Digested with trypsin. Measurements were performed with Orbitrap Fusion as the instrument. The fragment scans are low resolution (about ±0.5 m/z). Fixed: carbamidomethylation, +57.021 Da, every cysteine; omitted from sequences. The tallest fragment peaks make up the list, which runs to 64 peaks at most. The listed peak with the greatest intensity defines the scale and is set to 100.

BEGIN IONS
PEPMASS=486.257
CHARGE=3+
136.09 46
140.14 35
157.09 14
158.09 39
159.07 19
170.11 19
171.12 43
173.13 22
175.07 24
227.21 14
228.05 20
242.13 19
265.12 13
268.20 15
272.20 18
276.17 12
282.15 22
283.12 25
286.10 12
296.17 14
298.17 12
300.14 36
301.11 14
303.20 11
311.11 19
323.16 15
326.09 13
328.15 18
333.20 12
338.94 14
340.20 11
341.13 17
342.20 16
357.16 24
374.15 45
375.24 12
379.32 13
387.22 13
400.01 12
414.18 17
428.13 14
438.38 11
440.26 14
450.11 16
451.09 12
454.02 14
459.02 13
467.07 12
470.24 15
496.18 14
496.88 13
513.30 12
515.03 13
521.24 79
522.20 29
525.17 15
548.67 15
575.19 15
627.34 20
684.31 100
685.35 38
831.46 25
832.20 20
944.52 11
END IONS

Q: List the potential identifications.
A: IGVDQLFYFAQR (very high)

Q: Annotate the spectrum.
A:
m/z 175.07: y1 +R
m/z 303.20: y2 +Q
m/z 374.15: y3 +A
m/z 521.24: y4 +F
m/z 684.31: y5 +Y
m/z 831.46: y6 +F
m/z 944.52: y7 +L
m/z 171.12: b2 +IG
m/z 513.30: b5 +VDQ
m/z 387.22: b7(2+) +LF
m/z 157.09: y1-H2O
m/z 158.09: y1-NH3
m/z 286.10: y2-NH3
m/z 496.18: b5-NH3
m/z 242.13: a3
m/z 357.16: y3-NH3 or a4
m/z 136.09: imm. Y
m/z 375.24: y3 isotope
m/z 522.20: y4 isotope
m/z 685.35: y5 isotope

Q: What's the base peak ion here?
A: Identity of m/z 684.31: y5 - the last 5 residues (YFAQR), charge 1+.

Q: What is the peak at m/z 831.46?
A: At m/z 831.46: y6, corresponding to the last 6 residues (FYFAQR), charge 1+.

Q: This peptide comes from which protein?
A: Iron-regulated ABC transporter membrane component SufB (Tery_4355, Q10WM7), residues 423 to 434.